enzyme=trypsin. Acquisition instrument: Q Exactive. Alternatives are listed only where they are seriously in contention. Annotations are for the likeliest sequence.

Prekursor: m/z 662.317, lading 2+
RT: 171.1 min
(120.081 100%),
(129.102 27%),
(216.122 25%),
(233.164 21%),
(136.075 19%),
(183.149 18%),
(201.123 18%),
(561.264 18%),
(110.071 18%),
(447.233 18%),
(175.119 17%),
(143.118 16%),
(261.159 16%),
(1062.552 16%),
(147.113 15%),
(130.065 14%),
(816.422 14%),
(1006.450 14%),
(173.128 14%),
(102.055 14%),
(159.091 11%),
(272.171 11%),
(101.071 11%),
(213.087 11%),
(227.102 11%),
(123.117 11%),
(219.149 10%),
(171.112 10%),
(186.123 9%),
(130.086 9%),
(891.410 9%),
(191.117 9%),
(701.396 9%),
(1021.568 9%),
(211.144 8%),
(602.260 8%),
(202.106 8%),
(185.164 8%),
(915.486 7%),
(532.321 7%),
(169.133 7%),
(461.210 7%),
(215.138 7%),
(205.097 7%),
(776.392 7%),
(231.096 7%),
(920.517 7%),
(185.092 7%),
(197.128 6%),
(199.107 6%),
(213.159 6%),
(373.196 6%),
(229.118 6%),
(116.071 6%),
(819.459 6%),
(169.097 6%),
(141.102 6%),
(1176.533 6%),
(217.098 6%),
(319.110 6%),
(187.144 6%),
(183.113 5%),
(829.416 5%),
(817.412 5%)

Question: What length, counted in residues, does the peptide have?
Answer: Residue count: 11.

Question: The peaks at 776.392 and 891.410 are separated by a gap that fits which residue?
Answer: The observed gap, 115.018, agrees with the residue mass of aspartate (D), 115.027.

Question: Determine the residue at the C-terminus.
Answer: R = arginine.

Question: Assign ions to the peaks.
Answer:
120.08 → F immonium
175.12 → y1
1006.45 → y8
102.06 → E immonium
272.17 → y2
891.41 → y7
532.32 → y4
205.10 → b2
776.39 → y6
1176.53 → y10

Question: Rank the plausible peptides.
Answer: FGLDDEDFLPR
Match probability: 99%